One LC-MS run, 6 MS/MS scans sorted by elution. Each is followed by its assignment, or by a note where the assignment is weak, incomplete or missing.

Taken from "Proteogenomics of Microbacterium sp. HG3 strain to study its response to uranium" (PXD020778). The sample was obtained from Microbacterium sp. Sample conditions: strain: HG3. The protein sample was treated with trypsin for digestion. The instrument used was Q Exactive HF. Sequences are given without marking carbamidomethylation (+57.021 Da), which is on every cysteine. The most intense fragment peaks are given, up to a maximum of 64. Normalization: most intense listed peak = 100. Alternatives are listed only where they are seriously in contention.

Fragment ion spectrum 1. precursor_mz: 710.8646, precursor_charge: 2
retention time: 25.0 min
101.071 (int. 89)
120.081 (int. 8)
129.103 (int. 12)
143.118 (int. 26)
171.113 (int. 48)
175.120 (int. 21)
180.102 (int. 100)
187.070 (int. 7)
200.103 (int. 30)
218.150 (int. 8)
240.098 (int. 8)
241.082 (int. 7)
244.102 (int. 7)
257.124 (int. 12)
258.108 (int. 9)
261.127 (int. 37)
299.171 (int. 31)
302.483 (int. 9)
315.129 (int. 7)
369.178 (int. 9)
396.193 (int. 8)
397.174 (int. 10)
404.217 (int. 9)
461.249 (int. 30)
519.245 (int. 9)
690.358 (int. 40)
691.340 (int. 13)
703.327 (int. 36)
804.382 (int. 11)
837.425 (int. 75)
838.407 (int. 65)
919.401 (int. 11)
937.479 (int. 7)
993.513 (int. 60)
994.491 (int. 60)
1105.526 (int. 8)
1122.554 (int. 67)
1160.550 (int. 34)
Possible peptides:
- VAQQGVFTQ[Deamidated]GSAAR (0.85)
- VAQQ[Deamidated]GVFTQGSAAR (0.10)
Monoisotopic mass: 1419.7106 Da; Protein match: Trigger factor (tig, A0AAD3X5Z6); Residues: 273-286
Explained peaks, assuming the first:
Imm-Q 101.071
Imm-F 120.081
a2 143.118
b2 171.113
y1 175.120
b3 299.171
y5 461.249
y7 691.340
y8 838.407
y9 937.479
y10 994.491
y11-NH3 1105.526
y11 1122.554

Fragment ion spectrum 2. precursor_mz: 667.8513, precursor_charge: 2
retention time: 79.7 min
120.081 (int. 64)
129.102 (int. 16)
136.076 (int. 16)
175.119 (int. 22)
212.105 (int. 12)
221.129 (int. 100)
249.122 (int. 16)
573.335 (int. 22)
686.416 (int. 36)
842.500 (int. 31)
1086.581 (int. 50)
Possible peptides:
- TFDEGVIGLVQ[Deamidated]R (0.85)
Monoisotopic mass: 1333.6878 Da; Protein match: DtxR family transcriptional regulator (F6W70_04060, A0A4Y4B1N6); Residues: 145-156
Explained peaks:
Imm-F 120.081
y1 175.119
a2 221.129
b2 249.122
y5 573.335
y6 686.416
y8 842.500
y10 1086.581

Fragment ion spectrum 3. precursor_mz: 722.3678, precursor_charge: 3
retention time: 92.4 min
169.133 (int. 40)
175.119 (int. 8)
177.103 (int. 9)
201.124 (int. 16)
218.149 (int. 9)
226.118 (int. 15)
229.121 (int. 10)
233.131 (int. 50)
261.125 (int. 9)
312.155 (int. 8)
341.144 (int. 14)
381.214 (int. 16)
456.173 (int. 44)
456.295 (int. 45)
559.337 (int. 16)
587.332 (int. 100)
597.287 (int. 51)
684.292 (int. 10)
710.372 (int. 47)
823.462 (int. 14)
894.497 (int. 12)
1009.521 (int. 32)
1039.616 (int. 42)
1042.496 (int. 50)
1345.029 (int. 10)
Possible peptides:
- TRVVMPQDDLDAIISEYAK as its M+1 isotope (0.99)
Monoisotopic mass: 2163.0882 Da
Explained peaks:
y2-NH3 201.124
y2 218.149
int(PQ) 226.118
int(DL) 229.121
int(PQD) 341.144
y3 381.214
int(PQDD) 456.173
b4 456.295
a5 559.337
b5 587.332
y5 597.287
y6 710.372
y7 823.462
y8 894.497
y9 1009.521
b9 1042.496

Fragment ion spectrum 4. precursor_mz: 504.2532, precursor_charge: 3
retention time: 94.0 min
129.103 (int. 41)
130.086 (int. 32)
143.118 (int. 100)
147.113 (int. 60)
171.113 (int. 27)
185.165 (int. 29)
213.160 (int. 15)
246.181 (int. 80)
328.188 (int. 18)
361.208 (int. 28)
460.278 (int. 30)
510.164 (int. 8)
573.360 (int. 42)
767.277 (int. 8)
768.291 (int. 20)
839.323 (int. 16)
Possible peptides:
- TDGSLGGFAWGVDVK as its M+2 isotope (0.90)
Monoisotopic mass: 1507.7307 Da
Explained peaks:
y1-H2O 129.103
y1-NH3 130.086
int(LG-CO) 143.118
y1 147.113
int(LG) 171.113
y2 246.181
y3 361.208
y4 460.278

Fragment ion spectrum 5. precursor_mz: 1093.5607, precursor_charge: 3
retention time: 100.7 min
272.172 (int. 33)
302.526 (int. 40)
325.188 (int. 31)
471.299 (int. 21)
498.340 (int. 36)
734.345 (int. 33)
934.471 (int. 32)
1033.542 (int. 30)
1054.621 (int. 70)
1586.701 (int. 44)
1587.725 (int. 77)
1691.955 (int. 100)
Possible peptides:
- NPIFQSHM[Oxidation]WDGSAVPLAENIEIAKDLLPR as its M+1 isotope (0.55)
Explained peaks:
y2 272.172
b3 325.188
y4 498.340
y9 1054.621
b14 1586.701
y15 1691.955

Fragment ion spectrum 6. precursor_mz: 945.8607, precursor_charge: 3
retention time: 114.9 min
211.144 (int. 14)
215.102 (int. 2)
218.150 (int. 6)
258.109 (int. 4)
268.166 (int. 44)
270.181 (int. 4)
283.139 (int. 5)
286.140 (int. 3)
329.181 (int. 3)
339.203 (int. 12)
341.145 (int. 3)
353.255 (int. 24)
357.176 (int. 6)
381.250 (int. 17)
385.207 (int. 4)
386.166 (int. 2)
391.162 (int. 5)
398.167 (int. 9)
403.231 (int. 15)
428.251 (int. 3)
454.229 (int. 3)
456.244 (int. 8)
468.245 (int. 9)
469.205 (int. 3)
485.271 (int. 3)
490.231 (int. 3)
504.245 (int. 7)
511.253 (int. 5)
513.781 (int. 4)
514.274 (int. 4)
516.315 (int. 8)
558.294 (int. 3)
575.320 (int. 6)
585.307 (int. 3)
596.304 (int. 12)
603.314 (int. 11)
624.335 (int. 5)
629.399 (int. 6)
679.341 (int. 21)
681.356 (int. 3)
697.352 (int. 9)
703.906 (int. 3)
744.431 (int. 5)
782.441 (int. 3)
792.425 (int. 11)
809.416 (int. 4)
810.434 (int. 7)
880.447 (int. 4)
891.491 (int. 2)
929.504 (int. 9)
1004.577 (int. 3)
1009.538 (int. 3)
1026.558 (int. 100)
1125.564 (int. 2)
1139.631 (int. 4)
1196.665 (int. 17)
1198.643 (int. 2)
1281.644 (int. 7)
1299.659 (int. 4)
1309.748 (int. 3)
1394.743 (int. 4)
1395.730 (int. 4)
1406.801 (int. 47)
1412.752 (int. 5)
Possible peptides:
- GIIDAFPIQEQTIPLGLPGQDIIGQAK as its M+3 isotope (0.90)
Monoisotopic mass: 2831.5433 Da
Explained peaks:
int(PI) 211.144
y2 218.150
int(QE) 258.109
int(PLG) 268.166
int(PGQ) 283.139
y3-NH3 329.181
int(PIQ) 339.203
int(QDI) 357.176
int(IPLG) 381.250
int(QEQ) 386.166
int(PGQD) 398.167
y4 403.231
int(PIQE) 468.245
int(PGQDI) 511.253
y10^2 513.781
y5 516.315
int(PIQEQ) 596.304
int(PGQDII) 624.335
y6 629.399
int(PIQEQT) 697.352
y14^2 703.906
y7 744.431
y9 929.504
y10-NH3 1009.538
y10 1026.558
y12 1196.665
y13 1309.748
y14 1406.801